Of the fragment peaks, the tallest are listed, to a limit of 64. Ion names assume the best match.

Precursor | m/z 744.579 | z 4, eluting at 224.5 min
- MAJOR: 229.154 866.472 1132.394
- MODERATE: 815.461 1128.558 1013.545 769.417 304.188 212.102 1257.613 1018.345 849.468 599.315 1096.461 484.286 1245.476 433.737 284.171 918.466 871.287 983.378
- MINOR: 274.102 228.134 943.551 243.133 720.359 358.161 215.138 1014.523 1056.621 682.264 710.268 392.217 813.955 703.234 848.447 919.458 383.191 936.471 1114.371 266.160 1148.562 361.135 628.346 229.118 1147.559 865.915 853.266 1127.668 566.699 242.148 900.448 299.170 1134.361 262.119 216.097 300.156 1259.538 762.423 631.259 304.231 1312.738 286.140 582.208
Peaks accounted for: 866.472 [y8]; 1132.394 [b9]; 1128.558 [y10]; 1013.545 [y9]; 769.417 [y7]; 1257.613 [y11]; 1018.345 [b8]; 599.315 [y5]; 484.286 [y4]; 1245.476 [b10]; 433.737 [y8^2+]; 284.171 [y2]; 871.287 [b7]; 274.102 [internal TGD]; 228.134 [internal NI]; 243.133 [internal LE]; 358.161 [internal DLE]; 215.138 [internal LE-CO]; 710.268 [b6]; 848.447 [y8-H2O]; 383.191 [internal PGLD]; 1114.371 [b9-H2O]; 266.160 [y2-H2O]; 361.135 [internal STGD]; 229.118 [internal DL]; 865.915 [y16^2+]; 853.266 [b7-H2O]; 566.699 [b9^2+]; 262.119 [internal FN]; 300.156 [y5^2+]; 286.140 [internal GDL]; 582.208 [b4]
Suggested sequence: C[Carboxymethyl]PWHGAC[Carboxymethyl]FNISTGDLEDFPGLDSLHK
Confidence in the match: 99%
Could also be: none found
Modifications: carboxymethylation on C1 and carboxymethylation on C7; Elemental formula: C131H187N33O43S2; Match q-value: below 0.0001; Measured neutral mass: 2974.287 Da; Residues the ladder does not order: C1-H4, G5-A6, S11-L15, G20-L21, S23-L24, H25-K26
Looks chimeric with: VPHSLDLSSPNMANTVNAALKPLETLSR (4+, m/z 744.65): 815.461 [y7]; 936.471 [b9]; 943.551 [y8]; 1127.668 [y10]

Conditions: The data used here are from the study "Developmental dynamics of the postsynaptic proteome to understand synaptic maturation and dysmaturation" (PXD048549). The study's record names Callithrix jacchus and Mus musculus. Conditions of this sample: health: normal; time: adult; extract: postsynaptic density fraction. Digestion was done with trypsin. The instrument was Q Exactive HF-X, and the fragmentation method was HCD.